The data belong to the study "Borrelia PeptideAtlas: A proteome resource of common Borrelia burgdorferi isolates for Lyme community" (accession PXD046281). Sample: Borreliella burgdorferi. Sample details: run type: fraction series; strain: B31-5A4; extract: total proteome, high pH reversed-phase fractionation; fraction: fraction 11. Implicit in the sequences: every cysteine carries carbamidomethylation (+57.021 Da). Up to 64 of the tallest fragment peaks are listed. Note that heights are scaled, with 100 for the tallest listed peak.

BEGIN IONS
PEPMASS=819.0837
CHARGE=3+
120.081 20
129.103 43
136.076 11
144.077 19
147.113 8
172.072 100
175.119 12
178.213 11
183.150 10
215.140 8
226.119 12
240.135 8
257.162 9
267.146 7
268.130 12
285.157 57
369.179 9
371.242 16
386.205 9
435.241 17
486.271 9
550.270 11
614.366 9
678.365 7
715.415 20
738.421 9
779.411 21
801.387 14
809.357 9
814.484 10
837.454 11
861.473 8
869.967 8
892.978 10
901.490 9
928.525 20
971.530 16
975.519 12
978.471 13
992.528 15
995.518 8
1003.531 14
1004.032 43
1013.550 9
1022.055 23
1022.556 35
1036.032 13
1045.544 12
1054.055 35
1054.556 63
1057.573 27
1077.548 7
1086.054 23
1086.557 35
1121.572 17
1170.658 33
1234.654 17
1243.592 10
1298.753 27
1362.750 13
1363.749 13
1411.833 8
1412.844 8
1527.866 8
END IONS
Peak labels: {"175.119": "y1", "435.241": "y3", "550.270": "y4", "678.365": "y5", "779.411": "y6", "992.528": "y8", "1121.572": "y9", "1234.654": "y10", "1362.750": "y11", "738.421": "y12++", "1086.054": "y18++", "172.072": "b2", "285.157": "b3", "386.205": "b4", "371.242": "y3-CH4SO", "486.271": "y4-CH4SO", "614.366": "y5-CH4SO", "715.415": "y6-CH4SO", "814.484": "y7-CH4SO", "928.525": "y8-CH4SO", "1057.573": "y9-CH4SO", "1170.658": "y10-CH4SO", "1298.753": "y11-CH4SO", "1411.833": "y12-CH4SO", "1054.055": "y18-CH4SO++", "1077.548": "y18-NH3++", "267.146": "b3-H2O", "268.130": "b3-NH3", "369.179": "b4-NH3", "801.387": "b8-CH4SO", "144.077": "a2", "257.162": "a3", "120.081": "immonium F", "1054.556": "y18-CH4SO++ isotope", "1086.557": "y18++ isotope", "1363.749": "y11 isotope", "1412.844": "y12-CH4SO isotope"}
Matches:
- NGITGFQM(ox)DIKIENVTKDLM(ox)R, 99%
Theoretical neutral mass: 2454.2247 Da
Observed mass: 2454.229 Da
Residues whose order the peaks leave open: N1-G2, G5-D9, N14-V15, L19-M20